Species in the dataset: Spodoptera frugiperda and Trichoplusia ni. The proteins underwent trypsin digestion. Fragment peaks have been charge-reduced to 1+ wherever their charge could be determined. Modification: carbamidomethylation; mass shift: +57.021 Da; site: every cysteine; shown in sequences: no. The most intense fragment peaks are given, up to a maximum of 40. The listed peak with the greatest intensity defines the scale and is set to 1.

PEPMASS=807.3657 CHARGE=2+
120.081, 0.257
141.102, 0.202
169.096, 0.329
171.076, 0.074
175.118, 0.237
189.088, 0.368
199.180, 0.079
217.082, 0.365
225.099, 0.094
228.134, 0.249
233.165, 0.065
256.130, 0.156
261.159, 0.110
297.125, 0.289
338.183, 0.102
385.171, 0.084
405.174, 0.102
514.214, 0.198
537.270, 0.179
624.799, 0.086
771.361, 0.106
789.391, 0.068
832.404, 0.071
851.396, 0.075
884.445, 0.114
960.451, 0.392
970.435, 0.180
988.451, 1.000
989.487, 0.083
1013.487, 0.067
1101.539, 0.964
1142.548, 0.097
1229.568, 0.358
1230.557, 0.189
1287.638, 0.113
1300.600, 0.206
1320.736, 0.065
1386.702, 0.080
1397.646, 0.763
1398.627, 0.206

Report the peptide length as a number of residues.
It contains 14 residues.

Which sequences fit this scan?
SEPASEELHSHLFM (prob. 0.99)

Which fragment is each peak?
297.13 y(2), 771.36 y(6), 884.45 y(7), 1013.49 y(8), 1229.57 y(10), 1300.60 y(11), 1397.65 y(12), 217.08 b(2), 385.17 b(4), 189.09 a(2), 256.13 PAS internal, 338.18 LHS internal, 514.21 PASEE internal, 120.08 imm. F

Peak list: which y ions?
y2, y6, y7, y8, y10, y11 and y12.

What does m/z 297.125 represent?
m/z 297.125 is identified as y(2), representing the last 2 residues (FM), charge 1+.

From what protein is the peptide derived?
N-terminal acetyltransferase B complex subunit MDM20 homolog (LOC113502879, A0A7E5WIA1, Trichoplusia ni), residues 111 to 124.

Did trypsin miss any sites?
The peptide contains none.